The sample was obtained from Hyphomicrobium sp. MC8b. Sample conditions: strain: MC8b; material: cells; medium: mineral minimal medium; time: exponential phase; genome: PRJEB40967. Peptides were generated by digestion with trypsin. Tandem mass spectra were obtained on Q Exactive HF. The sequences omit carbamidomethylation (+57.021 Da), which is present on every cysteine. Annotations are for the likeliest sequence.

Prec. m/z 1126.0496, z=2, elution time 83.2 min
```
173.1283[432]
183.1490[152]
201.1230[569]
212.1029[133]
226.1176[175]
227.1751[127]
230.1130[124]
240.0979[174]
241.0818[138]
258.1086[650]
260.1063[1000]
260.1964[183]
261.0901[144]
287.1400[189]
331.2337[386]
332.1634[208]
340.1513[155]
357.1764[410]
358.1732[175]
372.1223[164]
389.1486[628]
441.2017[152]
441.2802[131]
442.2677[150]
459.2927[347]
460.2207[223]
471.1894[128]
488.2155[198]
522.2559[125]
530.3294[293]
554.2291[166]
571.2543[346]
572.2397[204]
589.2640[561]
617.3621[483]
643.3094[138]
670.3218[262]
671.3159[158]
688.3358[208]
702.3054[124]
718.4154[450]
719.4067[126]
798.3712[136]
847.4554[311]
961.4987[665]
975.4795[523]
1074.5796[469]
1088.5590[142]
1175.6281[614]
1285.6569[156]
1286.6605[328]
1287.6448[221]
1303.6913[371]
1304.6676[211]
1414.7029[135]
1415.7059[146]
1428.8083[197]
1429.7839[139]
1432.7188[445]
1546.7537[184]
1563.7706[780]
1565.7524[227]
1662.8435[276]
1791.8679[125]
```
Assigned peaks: no ion series assigned
Assignment: unassigned